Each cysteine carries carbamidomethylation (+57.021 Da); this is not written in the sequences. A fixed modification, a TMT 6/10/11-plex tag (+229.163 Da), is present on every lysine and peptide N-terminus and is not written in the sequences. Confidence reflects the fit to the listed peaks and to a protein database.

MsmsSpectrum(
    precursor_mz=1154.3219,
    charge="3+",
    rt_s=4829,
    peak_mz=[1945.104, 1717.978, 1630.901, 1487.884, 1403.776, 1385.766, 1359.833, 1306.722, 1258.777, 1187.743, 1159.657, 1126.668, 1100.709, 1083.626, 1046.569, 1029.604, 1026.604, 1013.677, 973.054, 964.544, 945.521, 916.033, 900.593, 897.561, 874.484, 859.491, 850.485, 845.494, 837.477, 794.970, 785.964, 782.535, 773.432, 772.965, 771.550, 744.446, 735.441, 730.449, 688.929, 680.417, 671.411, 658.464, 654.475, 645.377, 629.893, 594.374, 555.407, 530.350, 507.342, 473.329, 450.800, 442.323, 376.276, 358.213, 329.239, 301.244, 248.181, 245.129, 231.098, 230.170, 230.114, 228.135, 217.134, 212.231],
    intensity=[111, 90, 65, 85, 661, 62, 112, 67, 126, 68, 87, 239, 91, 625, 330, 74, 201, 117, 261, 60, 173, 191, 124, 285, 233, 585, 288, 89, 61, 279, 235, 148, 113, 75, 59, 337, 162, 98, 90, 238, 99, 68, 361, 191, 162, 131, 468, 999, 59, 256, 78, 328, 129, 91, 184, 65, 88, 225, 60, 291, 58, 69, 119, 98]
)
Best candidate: AKIELSSATQTEINLPFITATQDGPK - 99%
Modifications: only the fixed ones
Precursor mass error: +0.2 ppm
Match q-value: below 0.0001
Neutral mass: 3459.944 Da
Residues whose order the peaks leave open: A1-K2
Peak assignments:
217.134 → internal PF-CO
228.135 → internal IN
230.114 → internal TQ
230.170 → intact tag
231.098 → internal TE
245.129 → internal PF
358.213 → internal LPF
376.276 → y1
450.800 → b4^2
473.329 → y2
507.342 → b5^2
530.350 → y3
594.374 → b7^2
629.893 → b8^2
645.377 → y4
658.464 → b2
671.411 → b9-H2O^2
680.417 → b9^2
735.441 → b10-H2O^2
744.446 → b10^2
771.550 → b3
773.432 → y5
785.964 → b11-H2O^2
794.970 → b11^2
850.485 → b12-H2O^2
859.491 → b12^2
874.484 → y6
900.593 → b4
916.033 → b13^2
945.521 → y7
964.544 → b14-NH3^2
973.054 → b14^2
1013.677 → b5
1029.604 → b15^2
1046.569 → y8
1100.709 → b6
1159.657 → y9
1187.743 → b7
1258.777 → b8
1306.722 → y10
1359.833 → b9
1385.766 → y11-H2O
1403.776 → y11
1487.884 → b10
1630.901 → y13
1717.978 → b12
1945.104 → b14

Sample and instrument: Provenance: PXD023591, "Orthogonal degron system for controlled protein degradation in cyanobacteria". The material is from Synechococcus elongatus PCC 7942 = FACHB-805. Recorded for this sample: strain: PCC 7942; method: TMT labelling, nanoLC-MS/MS Q Exactive HF-X, HCD DDA; mixed conditions: uninduced, 2 h induced, 4 h induced degron system (3 replicates each). For digestion, trypsin was used.